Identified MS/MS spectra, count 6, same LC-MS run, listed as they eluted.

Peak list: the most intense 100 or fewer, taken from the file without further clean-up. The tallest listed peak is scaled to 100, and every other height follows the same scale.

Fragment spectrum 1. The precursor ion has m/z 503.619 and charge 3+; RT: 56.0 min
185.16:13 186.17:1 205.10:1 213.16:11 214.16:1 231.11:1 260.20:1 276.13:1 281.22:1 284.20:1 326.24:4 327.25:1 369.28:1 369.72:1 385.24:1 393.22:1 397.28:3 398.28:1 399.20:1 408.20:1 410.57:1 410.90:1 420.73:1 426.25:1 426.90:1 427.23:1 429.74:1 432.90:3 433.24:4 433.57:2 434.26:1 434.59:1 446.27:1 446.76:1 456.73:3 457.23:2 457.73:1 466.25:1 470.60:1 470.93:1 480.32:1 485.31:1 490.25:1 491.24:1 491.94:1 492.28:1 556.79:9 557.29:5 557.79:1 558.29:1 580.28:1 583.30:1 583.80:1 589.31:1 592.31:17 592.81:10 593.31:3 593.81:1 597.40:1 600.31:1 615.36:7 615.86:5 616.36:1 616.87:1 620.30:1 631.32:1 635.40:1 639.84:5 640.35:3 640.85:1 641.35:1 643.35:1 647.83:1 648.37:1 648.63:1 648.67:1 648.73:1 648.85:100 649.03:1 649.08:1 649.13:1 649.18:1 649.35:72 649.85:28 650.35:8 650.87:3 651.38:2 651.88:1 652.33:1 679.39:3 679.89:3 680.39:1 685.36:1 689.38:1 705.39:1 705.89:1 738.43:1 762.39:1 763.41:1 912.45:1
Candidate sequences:
1. VILATVPHSDTISR [0.90]
Theoretical neutral mass: 1507.8358 Da
Matched intensity: 57%
Observed mass: 1507.835 Da
What each peak is: a2 = 185.16, a2 isotope = 186.17, b2 = 213.16, b2 isotope = 214.16, b3 = 326.24, b3 isotope = 327.25, a4 = 369.28, int. LATV = 385.24, b4 = 397.28, b4 isotope = 398.28, y7-H2O 2+ = 399.20, y7 2+ = 408.20, y12 3+ = 432.90, y12 3+ isotope = 433.24, y12 3+ 2nd isotope = 433.57, y8 2+ = 456.73, y8 2+ isotope = 457.23, y8 2+ 2nd isotope = 457.73, y13 3+ = 470.60, y13 3+ isotope = 470.93, b5-H2O = 480.32, y10 2+ = 556.79, y10 2+ isotope = 557.29, y10 2+ 2nd isotope = 557.79, y10 2+ 3rd isotope = 558.29, y11-H2O 2+ = 583.30, y11-H2O 2+ isotope = 583.80, y11 2+ = 592.31, y11 2+ isotope = 592.81, y11 2+ 2nd isotope = 593.31, y11 2+ 3rd isotope = 593.81, b6 = 597.40, y12-H2O 2+ = 639.84, y12-H2O 2+ isotope = 640.35, y12-H2O 2+ 2nd isotope = 640.85, y12-H2O 2+ 3rd isotope = 641.35, y12 2+ = 648.85, y13 2+ = 705.39, y13 2+ isotope = 705.89, y8 = 912.45

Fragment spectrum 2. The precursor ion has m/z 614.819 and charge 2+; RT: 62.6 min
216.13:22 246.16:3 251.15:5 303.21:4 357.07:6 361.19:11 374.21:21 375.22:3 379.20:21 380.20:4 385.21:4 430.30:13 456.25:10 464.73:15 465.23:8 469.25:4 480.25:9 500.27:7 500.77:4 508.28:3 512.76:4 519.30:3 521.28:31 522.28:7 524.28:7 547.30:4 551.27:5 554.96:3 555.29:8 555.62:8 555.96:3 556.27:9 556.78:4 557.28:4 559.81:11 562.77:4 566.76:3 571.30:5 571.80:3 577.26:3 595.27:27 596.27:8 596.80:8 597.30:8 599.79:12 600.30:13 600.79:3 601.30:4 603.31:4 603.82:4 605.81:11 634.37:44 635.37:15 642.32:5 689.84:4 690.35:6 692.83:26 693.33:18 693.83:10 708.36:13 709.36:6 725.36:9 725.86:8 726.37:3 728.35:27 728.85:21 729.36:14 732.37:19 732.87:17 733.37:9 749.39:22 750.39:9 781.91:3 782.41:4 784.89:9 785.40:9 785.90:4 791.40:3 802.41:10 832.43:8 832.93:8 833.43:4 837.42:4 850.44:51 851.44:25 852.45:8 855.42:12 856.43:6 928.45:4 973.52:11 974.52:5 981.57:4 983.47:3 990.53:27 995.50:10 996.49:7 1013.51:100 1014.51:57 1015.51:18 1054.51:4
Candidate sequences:
1. SKYTDLFGAAR [0.99]
Theoretical neutral mass: 1227.6248 Da
Matched intensity: 56%
Observed mass: 1227.623 Da
What each peak is: b2 = 216.13, y2 = 246.16, b3-H2O = 361.19, y4 = 374.21, y4 isotope = 375.22, b3 = 379.20, b3 isotope = 380.20, b4 = 480.25, y5 = 521.28, y5 isotope = 522.28, y10 2+ = 571.30, y10 2+ isotope = 571.80, b5-H2O = 577.26, b5 = 595.27, b5 isotope = 596.27, precursor-H2O 2+ = 605.81, y6 = 634.37, y6 isotope = 635.37, b6-H2O = 690.35, b6 = 708.36, b6 isotope = 709.36, y7-NH3 = 732.37, y7-NH3 isotope = 733.37, y7 = 749.39, y7 isotope = 750.39, y8-H2O = 832.43, y8-H2O isotope = 833.43, b7-H2O = 837.42, y8 = 850.44, y8 isotope = 851.44, y8 2nd isotope = 852.45, b7 = 855.42, y9-H2O = 995.50, y9-H2O isotope = 996.49, y9 = 1013.51, y9 isotope = 1014.51, y9 2nd isotope = 1015.51, b10 = 1054.51

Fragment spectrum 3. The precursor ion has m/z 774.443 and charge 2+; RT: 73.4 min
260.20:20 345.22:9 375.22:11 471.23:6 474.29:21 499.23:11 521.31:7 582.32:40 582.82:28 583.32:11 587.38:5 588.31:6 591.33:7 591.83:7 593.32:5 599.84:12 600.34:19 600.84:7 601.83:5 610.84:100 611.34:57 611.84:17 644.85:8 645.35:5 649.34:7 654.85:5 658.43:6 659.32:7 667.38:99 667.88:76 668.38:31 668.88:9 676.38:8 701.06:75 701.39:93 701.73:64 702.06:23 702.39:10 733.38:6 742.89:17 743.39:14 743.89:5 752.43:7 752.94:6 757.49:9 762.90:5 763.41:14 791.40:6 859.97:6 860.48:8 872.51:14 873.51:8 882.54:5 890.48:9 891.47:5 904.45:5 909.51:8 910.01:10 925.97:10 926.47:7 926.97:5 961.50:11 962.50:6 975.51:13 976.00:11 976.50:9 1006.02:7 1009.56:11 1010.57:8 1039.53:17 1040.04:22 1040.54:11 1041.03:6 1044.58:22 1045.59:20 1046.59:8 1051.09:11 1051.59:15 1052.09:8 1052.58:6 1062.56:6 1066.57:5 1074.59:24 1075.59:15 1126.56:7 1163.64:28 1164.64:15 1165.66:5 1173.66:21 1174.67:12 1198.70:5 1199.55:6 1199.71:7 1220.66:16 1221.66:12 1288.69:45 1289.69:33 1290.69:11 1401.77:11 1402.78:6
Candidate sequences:
1. TLLGPGHDVAIVDLK [0.99]
Theoretical neutral mass: 1546.8719 Da
Matched intensity: 59%
Observed mass: 1546.871 Da
What each peak is: y2 = 260.20, y3 = 375.22, y4 = 474.29, b6-H2O = 521.31, y11 2+ = 582.32, y11 2+ isotope = 582.82, y11 2+ 2nd isotope = 583.32, y5 = 587.38, y12-H2O 2+ = 601.83, y12 2+ = 610.84, y12 2+ isotope = 611.34, y12 2+ 2nd isotope = 611.84, b13 2+ = 644.85, b13 2+ isotope = 645.35, y13 2+ = 667.38, y13 2+ isotope = 667.88, y13 2+ 2nd isotope = 668.38, y13 2+ 3rd isotope = 668.88, b7 = 676.38, b14 2+ = 701.39, a8 = 763.41, b8 = 791.40, y8 = 872.51, y8 isotope = 873.51, b9 = 890.48, y9 = 1009.56, y9 isotope = 1010.57, b11 = 1074.59, b11 isotope = 1075.59, y11 = 1163.64, y11 isotope = 1164.64, b12 = 1173.66, b12 isotope = 1174.67, y12 = 1220.66, y12 isotope = 1221.66, b13 = 1288.69, b13 isotope = 1289.69, b13 2nd isotope = 1290.69, b14 = 1401.77, b14 isotope = 1402.78

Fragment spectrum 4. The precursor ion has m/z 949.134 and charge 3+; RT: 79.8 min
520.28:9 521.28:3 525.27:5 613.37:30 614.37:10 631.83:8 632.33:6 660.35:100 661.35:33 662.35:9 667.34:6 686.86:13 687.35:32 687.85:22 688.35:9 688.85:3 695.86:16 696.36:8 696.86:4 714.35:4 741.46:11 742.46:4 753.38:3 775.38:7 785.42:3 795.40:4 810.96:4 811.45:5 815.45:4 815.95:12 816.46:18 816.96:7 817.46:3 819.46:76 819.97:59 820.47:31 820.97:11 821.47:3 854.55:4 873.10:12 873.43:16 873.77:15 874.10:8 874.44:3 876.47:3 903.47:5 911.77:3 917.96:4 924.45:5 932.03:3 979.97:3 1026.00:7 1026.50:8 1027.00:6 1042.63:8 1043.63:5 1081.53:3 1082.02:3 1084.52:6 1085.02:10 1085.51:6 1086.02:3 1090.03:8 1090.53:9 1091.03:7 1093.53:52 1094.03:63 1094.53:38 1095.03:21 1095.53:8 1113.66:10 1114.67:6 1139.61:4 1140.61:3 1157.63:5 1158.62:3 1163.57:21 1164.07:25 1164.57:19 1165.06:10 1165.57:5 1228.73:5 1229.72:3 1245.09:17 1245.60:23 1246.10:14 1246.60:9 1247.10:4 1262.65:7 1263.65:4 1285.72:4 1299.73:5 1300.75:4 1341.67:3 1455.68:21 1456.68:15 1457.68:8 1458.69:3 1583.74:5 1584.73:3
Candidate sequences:
1. LDKYFQESCLLDQPYVKDPGMTVR [0.99]
Theoretical neutral mass: 2844.3826 Da
Matched intensity: 67%
Observed mass: 2844.380 Da
What each peak is: b4 = 520.28, b4 isotope = 521.28, y11 2+ = 631.83, y11 2+ isotope = 632.33, y6 = 660.35, y6 isotope = 661.35, y6 2nd isotope = 662.35, b5 = 667.34, y12-H2O 2+ = 686.86, y12-NH3 2+ = 687.35, y12-NH3 2+ isotope = 687.85, y12-NH3 2+ 2nd isotope = 688.35, y12-NH3 2+ 3rd isotope = 688.85, y12 2+ = 695.86, y12 2+ isotope = 696.36, y12 2+ 2nd isotope = 696.86, y13 2+ = 753.38, y7 = 775.38, b6 = 795.40, y22 3+ = 873.10, y22 3+ isotope = 873.43, y22 3+ 2nd isotope = 873.77, y22 3+ 3rd isotope = 874.10, y8 = 903.47, y16 2+ = 917.96, b7 = 924.45, y18 2+ = 1026.00, y18 2+ isotope = 1026.50, y18 2+ 2nd isotope = 1027.00, y19-NH3 2+ = 1081.53, y19-NH3 2+ isotope = 1082.02, b18-H2O 2+ = 1084.52, b18-NH3 2+ = 1085.02, b18-NH3 2+ isotope = 1085.51, b18-NH3 2+ 2nd isotope = 1086.02, y19 2+ = 1090.03, y19 2+ isotope = 1090.53, y19 2+ 2nd isotope = 1091.03, b18 2+ = 1093.53, b18 2+ isotope = 1094.03, b18 2+ 2nd isotope = 1094.53, b18 2+ 3rd isotope = 1095.03, y20 2+ = 1163.57, y20 2+ isotope = 1164.07, y20 2+ 2nd isotope = 1164.57, y20 2+ 3rd isotope = 1165.06, y21 2+ = 1245.09, y21 2+ isotope = 1245.60, y21 2+ 2nd isotope = 1246.10, y21 2+ 3rd isotope = 1246.60, y11 = 1262.65, y11 isotope = 1263.65, b12 = 1455.68, b12 isotope = 1456.68, b12 2nd isotope = 1457.68, b12 3rd isotope = 1458.69, b13 = 1583.74

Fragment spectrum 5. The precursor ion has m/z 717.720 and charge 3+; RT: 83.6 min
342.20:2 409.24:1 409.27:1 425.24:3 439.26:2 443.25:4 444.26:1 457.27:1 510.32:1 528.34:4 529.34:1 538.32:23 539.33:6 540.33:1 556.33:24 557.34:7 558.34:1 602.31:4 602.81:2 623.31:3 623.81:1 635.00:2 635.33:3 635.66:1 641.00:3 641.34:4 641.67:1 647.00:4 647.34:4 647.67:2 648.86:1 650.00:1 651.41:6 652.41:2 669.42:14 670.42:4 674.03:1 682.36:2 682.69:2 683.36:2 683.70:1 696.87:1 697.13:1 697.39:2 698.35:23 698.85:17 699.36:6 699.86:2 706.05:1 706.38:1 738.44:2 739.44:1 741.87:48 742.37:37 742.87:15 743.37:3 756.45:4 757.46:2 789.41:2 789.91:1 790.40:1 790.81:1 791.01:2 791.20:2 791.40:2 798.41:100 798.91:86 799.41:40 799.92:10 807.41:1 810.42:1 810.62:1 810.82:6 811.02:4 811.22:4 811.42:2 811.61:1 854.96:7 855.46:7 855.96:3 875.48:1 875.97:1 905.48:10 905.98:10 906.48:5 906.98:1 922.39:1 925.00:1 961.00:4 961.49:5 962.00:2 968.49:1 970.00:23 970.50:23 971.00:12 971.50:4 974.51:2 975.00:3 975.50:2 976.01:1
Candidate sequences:
1. LVETILSPEGSGAEVFLHPR [0.90]
Theoretical neutral mass: 2150.1372 Da
Matched intensity: 88%
Observed mass: 2150.138 Da
What each peak is: b3 = 342.20, b4-H2O = 425.24, b4 = 443.25, b4 isotope = 444.26, int. ETIL = 457.27, a5 = 528.34, a5 isotope = 529.34, b5-H2O = 538.32, b5-H2O isotope = 539.33, b5-H2O 2nd isotope = 540.33, b5 = 556.33, b5 isotope = 557.34, b5 2nd isotope = 558.34, y18 3+ = 647.00, y18 3+ isotope = 647.34, y18 3+ 2nd isotope = 647.67, b6-H2O = 651.41, b6-H2O isotope = 652.41, b6 = 669.42, b6 isotope = 670.42, y13 2+ = 698.35, y13 2+ isotope = 698.85, y13 2+ 2nd isotope = 699.36, y13 2+ 3rd isotope = 699.86, b7-H2O = 738.44, b7-H2O isotope = 739.44, y14 2+ = 741.87, y14 2+ isotope = 742.37, y14 2+ 2nd isotope = 742.87, y14 2+ 3rd isotope = 743.37, b7 = 756.45, b7 isotope = 757.46, y15-H2O 2+ = 789.41, y15-H2O 2+ isotope = 789.91, y15-H2O 2+ 2nd isotope = 790.40, y15 2+ = 798.41, y15 2+ isotope = 798.91, y15 2+ 2nd isotope = 799.41, y15 2+ 3rd isotope = 799.92, y16 2+ = 854.96, y16 2+ isotope = 855.46, y16 2+ 2nd isotope = 855.96, y17 2+ = 905.48, y17 2+ isotope = 905.98, y17 2+ 2nd isotope = 906.48, y17 2+ 3rd isotope = 906.98, y18-H2O 2+ = 961.00, y18-H2O 2+ isotope = 961.49, y18-H2O 2+ 2nd isotope = 962.00, y18 2+ = 970.00, y18 2+ isotope = 970.50, y18 2+ 2nd isotope = 971.00, y18 2+ 3rd isotope = 971.50

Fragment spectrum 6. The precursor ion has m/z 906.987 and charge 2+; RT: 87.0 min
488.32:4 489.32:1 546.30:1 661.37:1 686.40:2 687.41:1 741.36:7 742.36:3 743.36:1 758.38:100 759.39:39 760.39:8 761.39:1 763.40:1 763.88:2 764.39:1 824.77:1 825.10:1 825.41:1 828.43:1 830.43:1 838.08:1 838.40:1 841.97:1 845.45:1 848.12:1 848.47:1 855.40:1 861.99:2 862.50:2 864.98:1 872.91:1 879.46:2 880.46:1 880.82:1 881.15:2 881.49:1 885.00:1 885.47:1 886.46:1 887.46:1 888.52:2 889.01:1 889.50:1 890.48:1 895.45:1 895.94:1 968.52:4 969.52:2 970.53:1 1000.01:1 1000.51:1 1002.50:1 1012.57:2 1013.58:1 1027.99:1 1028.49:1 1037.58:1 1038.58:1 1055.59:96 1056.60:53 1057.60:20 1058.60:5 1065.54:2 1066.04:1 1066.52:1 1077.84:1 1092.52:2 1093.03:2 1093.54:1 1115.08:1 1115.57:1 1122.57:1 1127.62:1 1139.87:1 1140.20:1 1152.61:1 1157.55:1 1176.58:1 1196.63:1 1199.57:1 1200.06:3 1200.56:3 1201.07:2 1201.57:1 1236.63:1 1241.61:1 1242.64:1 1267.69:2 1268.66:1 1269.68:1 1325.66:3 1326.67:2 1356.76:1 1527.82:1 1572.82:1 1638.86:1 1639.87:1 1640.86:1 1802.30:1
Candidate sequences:
1. REFLPDPIPMETVLR [0.90]
Theoretical neutral mass: 1811.9604 Da
Matched intensity: 81%
Observed mass: 1811.959 Da
What each peak is: y4 = 488.32, y4 isotope = 489.32, b4 = 546.30, b6-NH3 = 741.36, b6-NH3 isotope = 742.36, b6-NH3 2nd isotope = 743.36, b6 = 758.38, b6 isotope = 759.39, b6 2nd isotope = 760.39, b6 3rd isotope = 761.39, y7-NH3 = 828.43, y7 = 845.45, b8 = 968.52, b8 isotope = 969.52, b8 2nd isotope = 970.53, y9-H2O = 1037.58, y9-H2O isotope = 1038.58, y9 = 1055.59, y9 isotope = 1056.60, y9 2nd isotope = 1057.60, y9 3rd isotope = 1058.60, y10-H2O = 1152.61, b11 = 1325.66, b11 isotope = 1326.67, y13 = 1527.82, b14 = 1638.86, b14 isotope = 1639.87, b14 2nd isotope = 1640.86

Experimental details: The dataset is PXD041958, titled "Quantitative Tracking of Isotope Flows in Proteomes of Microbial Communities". Sample details: organism: acid mine drainage microbial community; material: biofilm; time: time point 0; setting: laboratory bioreactor, 40 °C, aerobic. For digestion, trypsin was used. Acquisition: CID on LTQ Orbitrap Velos.